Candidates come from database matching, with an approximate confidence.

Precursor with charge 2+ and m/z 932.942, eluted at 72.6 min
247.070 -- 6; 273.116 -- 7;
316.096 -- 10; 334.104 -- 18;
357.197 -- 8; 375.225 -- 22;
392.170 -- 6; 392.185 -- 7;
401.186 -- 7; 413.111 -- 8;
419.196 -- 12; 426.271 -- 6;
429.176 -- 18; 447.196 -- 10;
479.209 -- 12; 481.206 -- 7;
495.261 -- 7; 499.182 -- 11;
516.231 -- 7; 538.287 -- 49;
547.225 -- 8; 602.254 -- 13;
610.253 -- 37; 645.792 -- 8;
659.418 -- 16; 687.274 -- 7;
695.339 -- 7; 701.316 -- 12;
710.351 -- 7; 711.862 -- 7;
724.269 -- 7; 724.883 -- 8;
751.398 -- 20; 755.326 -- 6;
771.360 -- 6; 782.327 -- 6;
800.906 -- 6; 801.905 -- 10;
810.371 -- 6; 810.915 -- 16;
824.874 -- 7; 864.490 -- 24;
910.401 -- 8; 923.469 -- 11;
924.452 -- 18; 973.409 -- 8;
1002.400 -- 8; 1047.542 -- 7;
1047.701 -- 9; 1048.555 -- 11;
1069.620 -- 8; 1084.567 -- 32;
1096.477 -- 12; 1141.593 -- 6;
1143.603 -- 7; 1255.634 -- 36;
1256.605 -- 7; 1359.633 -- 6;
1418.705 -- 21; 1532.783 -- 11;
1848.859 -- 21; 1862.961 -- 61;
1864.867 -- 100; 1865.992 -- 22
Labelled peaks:
y3 +DIK 375.225
y4 +Y 538.287
y6 +NV 751.398
y7 +I 864.490
y9 +GY 1084.567
y10 +G 1141.593
y11 +N 1255.634
y12 +Y 1418.705
b2 +MD 247.070
b3 +S 334.104
b4 +L 447.196
b5 +Y 610.253
y14-H2O++ 800.906
b3-H2O 316.096
b4-H2O 429.176
b10-H2O 1096.477
a4 419.196
Best hit: MDSLYNGGYINVYDIK
Reliability: 99%
Calculated mass: 1863.8713 Da | Explained intensity: 37% | Backbone bonds with an ion: 10 of 15 | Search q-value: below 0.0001 | Protein's organism: Flavobacterium johnsoniae | Observed mass: 1863.869 Da | Order taken from the database: M1-D2, G8-Y9, N11-V12, D14-K16

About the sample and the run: Biological source: Flavobacterium johnsoniae. The digest was prepared with trypsin. Recorded on timsTOF Pro.